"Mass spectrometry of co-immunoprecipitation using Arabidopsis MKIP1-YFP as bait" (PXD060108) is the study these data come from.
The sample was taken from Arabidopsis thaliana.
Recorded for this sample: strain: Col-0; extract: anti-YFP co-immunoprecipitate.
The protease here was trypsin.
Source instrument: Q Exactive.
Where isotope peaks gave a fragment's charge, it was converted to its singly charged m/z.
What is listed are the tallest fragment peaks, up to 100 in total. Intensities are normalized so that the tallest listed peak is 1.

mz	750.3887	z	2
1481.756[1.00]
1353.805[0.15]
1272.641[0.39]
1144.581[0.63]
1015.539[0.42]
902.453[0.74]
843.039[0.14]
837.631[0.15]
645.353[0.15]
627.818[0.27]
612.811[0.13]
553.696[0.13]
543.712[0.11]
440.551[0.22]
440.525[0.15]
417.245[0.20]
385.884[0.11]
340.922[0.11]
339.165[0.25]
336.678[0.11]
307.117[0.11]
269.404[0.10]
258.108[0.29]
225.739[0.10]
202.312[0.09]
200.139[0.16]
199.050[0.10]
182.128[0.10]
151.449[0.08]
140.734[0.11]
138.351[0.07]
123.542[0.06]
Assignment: QVQEIQEEVLER
Confidence in the match: high
Lower-ranked matches: -
Precursor mass error: +0.1 ppm | Intensity explained: 50%
Assignments: 417.245: y3, 645.353: y5, 902.453: y7, 1015.539: y8, 1144.581: y9, 1272.641: y10, 627.818: y10-H2O^2, 339.165: b3-NH3, 200.139: a2, 258.108: internal-QE